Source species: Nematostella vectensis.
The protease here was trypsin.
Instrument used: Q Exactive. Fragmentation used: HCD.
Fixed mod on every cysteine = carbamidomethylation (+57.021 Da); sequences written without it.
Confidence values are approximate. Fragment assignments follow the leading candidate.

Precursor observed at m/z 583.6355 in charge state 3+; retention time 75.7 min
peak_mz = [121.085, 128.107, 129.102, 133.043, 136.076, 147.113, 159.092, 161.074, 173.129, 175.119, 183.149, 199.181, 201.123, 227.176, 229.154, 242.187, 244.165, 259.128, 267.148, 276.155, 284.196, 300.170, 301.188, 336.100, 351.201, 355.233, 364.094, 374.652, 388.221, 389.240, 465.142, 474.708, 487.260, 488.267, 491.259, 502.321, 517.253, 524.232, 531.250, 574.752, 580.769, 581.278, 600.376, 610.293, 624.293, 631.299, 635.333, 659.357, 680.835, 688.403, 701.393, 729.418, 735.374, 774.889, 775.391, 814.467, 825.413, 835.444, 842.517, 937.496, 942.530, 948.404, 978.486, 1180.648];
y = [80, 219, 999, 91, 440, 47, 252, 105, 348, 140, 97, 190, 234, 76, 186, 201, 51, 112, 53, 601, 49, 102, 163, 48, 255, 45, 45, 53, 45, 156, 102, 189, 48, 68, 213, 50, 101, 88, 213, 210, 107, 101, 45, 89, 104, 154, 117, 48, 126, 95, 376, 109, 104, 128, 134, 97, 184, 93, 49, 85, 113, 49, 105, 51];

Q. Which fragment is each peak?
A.
y2 +KE: 276.16
y3 +I: 389.24
y4 +L: 502.32
y5 +W: 688.40
y10: 1180.65
y11^2 +H: 659.36
y13^2 +CA: 774.89
y14^2 +T: 825.41
b2 +VT: 201.12
b9: 948.40
b9^2: 474.71
b10^2 +I: 531.25
b11^2 +W: 624.29
b12^2 +L: 680.84
y2-NH3: 259.13
a2: 173.13
immonium C(cam): 133.04
immonium W: 159.09
y13^2 iso1: 775.39

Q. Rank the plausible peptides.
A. VTCAHGHGQIWLIKE (confidence 99%)

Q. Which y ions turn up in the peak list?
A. y2, y3, y4, y5, y10, y11, y13 and y14.

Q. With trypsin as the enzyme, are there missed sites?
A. The sequence shows 1: after K14.

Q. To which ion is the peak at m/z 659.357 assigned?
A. m/z 659.357 is identified as y11^2, representing the last 11 residues (HGHGQIWLIKE), charge 2+.

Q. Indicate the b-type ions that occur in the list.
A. b2, b9, b10, b11 and b12.